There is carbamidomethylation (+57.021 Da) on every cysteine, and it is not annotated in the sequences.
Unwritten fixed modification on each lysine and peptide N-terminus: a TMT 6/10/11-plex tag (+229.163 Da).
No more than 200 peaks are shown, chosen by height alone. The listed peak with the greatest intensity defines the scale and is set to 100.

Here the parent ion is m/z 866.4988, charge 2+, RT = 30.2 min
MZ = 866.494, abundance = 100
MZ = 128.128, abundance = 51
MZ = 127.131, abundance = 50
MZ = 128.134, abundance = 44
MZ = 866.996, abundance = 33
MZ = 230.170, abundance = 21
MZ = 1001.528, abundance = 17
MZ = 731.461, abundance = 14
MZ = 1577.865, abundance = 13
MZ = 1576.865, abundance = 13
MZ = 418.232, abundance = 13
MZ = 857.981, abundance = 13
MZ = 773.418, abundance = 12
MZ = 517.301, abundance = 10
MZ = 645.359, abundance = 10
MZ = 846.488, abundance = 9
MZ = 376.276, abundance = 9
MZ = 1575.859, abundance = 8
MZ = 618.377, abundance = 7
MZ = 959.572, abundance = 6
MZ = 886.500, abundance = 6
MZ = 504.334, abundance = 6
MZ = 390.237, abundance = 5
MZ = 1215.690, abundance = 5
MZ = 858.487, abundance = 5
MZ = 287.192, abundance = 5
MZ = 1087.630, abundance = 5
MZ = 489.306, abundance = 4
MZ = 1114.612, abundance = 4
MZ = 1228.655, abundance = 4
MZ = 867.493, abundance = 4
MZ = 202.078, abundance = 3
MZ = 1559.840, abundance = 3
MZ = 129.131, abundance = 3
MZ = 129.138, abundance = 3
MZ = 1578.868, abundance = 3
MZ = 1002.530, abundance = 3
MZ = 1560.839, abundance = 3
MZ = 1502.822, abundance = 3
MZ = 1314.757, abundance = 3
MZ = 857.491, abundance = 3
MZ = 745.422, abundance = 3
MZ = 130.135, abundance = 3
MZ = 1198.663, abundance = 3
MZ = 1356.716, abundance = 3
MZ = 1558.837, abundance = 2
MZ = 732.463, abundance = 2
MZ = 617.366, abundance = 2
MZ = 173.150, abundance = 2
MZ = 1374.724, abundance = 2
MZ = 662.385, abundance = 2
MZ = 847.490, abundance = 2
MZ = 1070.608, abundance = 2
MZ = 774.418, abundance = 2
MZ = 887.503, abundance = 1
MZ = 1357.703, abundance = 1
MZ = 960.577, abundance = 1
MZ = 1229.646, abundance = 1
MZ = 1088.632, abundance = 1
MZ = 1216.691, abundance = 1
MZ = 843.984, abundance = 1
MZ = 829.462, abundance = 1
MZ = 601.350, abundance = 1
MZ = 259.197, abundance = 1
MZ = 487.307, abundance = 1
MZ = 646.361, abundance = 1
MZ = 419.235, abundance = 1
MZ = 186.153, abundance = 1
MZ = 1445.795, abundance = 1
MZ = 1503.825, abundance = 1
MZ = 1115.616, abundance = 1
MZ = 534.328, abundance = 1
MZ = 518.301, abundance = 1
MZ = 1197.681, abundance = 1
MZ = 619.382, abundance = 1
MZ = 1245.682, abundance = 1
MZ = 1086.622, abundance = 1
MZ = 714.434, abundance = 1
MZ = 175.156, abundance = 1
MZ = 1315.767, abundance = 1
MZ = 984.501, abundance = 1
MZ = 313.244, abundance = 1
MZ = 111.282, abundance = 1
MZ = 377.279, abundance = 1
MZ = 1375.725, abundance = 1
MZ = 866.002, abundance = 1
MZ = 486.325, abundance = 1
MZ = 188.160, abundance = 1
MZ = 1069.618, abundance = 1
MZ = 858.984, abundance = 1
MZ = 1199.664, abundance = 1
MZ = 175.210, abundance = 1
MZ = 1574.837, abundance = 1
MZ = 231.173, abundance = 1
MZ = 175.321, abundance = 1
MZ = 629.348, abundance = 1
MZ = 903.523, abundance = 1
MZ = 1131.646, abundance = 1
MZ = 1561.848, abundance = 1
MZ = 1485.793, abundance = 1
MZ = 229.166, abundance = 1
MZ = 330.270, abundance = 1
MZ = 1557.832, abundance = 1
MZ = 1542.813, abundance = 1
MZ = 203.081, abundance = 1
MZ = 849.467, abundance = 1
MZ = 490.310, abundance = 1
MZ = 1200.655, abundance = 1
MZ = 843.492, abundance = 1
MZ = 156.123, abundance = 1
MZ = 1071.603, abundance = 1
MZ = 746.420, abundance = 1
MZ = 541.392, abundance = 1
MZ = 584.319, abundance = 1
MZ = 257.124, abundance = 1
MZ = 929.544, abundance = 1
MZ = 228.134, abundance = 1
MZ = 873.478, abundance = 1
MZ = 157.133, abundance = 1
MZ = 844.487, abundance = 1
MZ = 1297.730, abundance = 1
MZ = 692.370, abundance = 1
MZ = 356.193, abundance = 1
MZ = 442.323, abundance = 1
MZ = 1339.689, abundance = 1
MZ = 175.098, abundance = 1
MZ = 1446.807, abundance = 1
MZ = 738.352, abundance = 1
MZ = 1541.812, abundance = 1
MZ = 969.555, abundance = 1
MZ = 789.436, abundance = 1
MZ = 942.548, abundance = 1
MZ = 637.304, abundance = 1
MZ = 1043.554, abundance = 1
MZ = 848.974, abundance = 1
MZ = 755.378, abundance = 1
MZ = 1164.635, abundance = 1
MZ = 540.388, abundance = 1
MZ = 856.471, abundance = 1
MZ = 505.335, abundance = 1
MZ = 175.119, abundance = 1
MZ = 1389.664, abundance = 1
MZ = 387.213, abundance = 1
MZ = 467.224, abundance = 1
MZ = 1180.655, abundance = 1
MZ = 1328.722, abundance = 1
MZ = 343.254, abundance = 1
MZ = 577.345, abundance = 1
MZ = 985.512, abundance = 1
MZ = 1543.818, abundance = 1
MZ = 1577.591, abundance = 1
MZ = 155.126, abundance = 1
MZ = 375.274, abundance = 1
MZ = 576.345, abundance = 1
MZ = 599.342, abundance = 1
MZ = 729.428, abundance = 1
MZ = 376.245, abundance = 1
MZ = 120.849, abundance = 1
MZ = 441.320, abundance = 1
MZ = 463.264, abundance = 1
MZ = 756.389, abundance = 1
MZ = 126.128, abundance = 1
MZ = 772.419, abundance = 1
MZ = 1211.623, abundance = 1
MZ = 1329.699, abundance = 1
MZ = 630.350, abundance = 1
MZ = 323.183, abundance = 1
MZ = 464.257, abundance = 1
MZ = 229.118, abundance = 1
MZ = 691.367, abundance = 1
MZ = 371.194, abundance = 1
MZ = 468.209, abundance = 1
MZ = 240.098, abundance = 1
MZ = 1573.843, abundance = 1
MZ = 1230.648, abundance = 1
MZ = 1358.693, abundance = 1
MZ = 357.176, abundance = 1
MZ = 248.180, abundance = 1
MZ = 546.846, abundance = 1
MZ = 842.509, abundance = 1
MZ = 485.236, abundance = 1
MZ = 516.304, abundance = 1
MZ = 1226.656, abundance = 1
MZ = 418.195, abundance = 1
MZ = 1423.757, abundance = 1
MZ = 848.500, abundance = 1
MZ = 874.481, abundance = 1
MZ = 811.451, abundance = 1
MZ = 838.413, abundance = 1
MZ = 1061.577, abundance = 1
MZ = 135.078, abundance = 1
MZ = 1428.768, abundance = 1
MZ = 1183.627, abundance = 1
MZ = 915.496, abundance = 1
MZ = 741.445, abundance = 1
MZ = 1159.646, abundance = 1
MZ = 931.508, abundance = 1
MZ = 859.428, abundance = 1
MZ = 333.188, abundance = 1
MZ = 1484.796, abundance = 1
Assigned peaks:
376.276,y(1) +K
504.334,y(2) +Q
618.377,y(3) +N
731.461,y(4) +L
846.488,y(5) +D
959.572,y(6) +I
1087.630,y(7) +Q
1215.690,y(8) +Q
1314.757,y(9) +V
1445.795,y(10) +M
287.192,b(1) +G
418.232,b(2) +M
517.301,b(3) +V
645.359,b(4) +Q
773.418,b(5) +Q
886.500,b(6) +I
1001.528,b(7) +D
1114.612,b(8) +L
1228.655,b(9) +N
1356.716,b(10) +Q
486.325,y(2)-H2O
487.307,y(2)-NH3
601.350,y(3)-NH3
714.434,y(4)-NH3
829.462,y(5)-NH3
942.548,y(6)-NH3
1069.618,y(7)-H2O
1070.608,y(7)-NH3
1197.681,y(8)-H2O
1198.663,y(8)-NH3
599.342,y(8)-H2O 2+
1297.730,y(9)-NH3
1428.768,y(10)-NH3
984.501,b(7)-NH3
1211.623,b(9)-NH3
1339.689,b(10)-NH3
259.197,a(1)
390.237,a(2)
489.306,a(3)
617.366,a(4)
745.422,a(5)
1086.622,a(8)
1200.655,a(9)
1328.722,a(10)
857.491,parent-H2O 2+
857.981,parent-NH3 2+
866.494,parent 2+
228.134,int(VQ)
229.118,int(ID)
257.124,int(QQ)
356.193,int(VQQ)
357.176,int(QID)
485.236,int(QQID)
230.170,whole tag
126.128,reporter
127.131,reporter
128.128,reporter
128.134,reporter
129.131,reporter
129.138,reporter
130.135,reporter
231.173,whole tag M+1
377.279,y(1) M+1
419.235,b(2) M+1
490.310,a(3) M+1
505.335,y(2) M+1
518.301,b(3) M+1
619.382,y(3) M+1
646.361,b(4) M+1
732.463,y(4) M+1
746.420,a(5) M+1
774.418,b(5) M+1
847.490,y(5) M+1
848.500,y(5) M+2
858.487,parent-NH3 2+ M+1
858.984,parent-NH3 2+ M+2
866.996,parent 2+ M+1
867.493,parent 2+ M+2
887.503,b(6) M+1
960.577,y(6) M+1
985.512,b(7)-NH3 M+1
1002.530,b(7) M+1
1071.603,y(7)-NH3 M+1
1088.632,y(7) M+1
1115.616,b(8) M+1
1199.664,y(8)-NH3 M+1
1216.691,y(8) M+1
1315.767,y(9) M+1
1446.807,y(10) M+1
Proposed peptide: GMVQQIDLNQK, 99%
Mods: only the fixed ones; Chemical formula: C69[13C]8H132N18[15N]2O22S; Calculated mass: 1730.9755 Da; Precursor mass error: +4.4 ppm; Backbone bonds with an ion: 10 of 10; Protein: Decarboxylase (EU348_10550, A0A411DMT8); Residues: 67-77

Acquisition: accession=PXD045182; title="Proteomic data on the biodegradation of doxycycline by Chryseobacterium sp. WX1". The sample was obtained from Chryseobacterium sp. P567. The sample: strain: WX1; material: cells; time: 24 h; medium: doxycycline degradation medium. Proteolysis: trypsin. The instrument in this experiment was Orbitrap Exploris 480; ions were fragmented by HCD.